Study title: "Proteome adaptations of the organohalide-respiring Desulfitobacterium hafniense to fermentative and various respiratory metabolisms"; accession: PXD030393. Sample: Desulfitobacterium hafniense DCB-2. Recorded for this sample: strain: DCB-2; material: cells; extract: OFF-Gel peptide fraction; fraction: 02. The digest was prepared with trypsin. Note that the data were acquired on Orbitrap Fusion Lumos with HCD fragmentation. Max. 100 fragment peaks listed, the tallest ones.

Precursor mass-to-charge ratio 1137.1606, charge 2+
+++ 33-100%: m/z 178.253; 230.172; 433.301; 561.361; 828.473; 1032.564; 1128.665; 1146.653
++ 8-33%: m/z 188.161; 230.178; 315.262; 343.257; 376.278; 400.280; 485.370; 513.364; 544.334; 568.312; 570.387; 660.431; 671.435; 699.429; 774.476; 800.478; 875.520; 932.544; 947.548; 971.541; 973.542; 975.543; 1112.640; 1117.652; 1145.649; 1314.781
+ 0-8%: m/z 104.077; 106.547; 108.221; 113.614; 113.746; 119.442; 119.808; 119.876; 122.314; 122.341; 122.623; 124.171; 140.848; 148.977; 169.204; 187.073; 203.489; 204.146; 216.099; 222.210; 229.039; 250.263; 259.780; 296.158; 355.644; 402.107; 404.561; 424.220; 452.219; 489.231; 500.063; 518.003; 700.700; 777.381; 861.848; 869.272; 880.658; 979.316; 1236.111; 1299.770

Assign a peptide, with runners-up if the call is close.
[TMT6plex]-IGLGEEFGLPVGTNVQGK[TMT6plex]
Probability correct: 99%

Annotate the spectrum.
376.278 y1, 433.301 y2, 561.361 y3, 660.431 y4, 774.476 y5, 875.520 y6, 932.544 y7, 1128.665 y9, 343.257 b1, 400.280 b2, 513.364 b3, 570.387 b4, 699.429 b5, 828.473 b6, 975.543 b7, 1032.564 b8, 1145.649 b9, 544.334 y3-NH3, 315.262 a1, 485.370 a3, 671.435 a5, 800.478 a6, 947.548 a7, 1117.652 a9, 187.073 GE internal, 216.099 TN internal, 568.312 PVGTNV internal, 230.172 intact tag, 1146.653 b9 13C

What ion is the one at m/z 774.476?
mz=774.476; ion=y5; description=the last 5 residues (NVQGK), charge 1+

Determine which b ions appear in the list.
b1, b2, b3, b4, b5, b6, b7, b8 and b9.

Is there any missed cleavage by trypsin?
No missed cleavages.

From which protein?
Hydrogenase, Fe-only (Dhaf_4621, B8FXM1), residues 160 to 177.